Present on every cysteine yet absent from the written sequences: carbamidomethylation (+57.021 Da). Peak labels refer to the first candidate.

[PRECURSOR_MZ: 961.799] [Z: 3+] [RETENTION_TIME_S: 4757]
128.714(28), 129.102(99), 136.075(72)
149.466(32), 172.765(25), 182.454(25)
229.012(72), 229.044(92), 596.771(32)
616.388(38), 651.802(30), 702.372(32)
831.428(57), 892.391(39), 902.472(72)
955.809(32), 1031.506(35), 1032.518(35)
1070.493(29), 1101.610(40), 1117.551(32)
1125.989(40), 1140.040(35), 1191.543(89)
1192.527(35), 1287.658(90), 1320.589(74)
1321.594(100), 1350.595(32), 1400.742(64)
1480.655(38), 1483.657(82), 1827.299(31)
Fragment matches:
831.428: y7
902.472: y8
1031.506: y9
1191.543: y10
1320.589: y11
1483.657: y12
1070.493: y18²⁺
1321.594: y22²⁺
616.388: b5
1101.610: b9
1287.658: b11
1400.742: b12
651.802: y11-H2O²⁺
1125.989: y19-NH3²⁺
955.809: precursor-H2O³⁺
136.075: Y immonium
1032.518: y9 M+1
Leading candidate: KIFNIQLEDEGIYECEAENIRGKD (confidence 90%)
PTMs: only the fixed ones
Formula: C124H195N33O44S
Monoisotopic mass: 2882.3756 Da
Matched intensity: 59%
Backbone bonds with an ion: 11 of 23
Source protein: Contactin-1 (CNTN1, Q12860)
Position in protein: 296-319
Taxon: Homo sapiens
Neutral mass: 2882.375 Da

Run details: The sample comes from Homo sapiens. The sample: material: frontal cortex; clinical group: Alzheimer's disease. Protease for the digest: Lys-N. Peptides were fragmented with HCD and the spectra were recorded on Orbitrap Eclipse.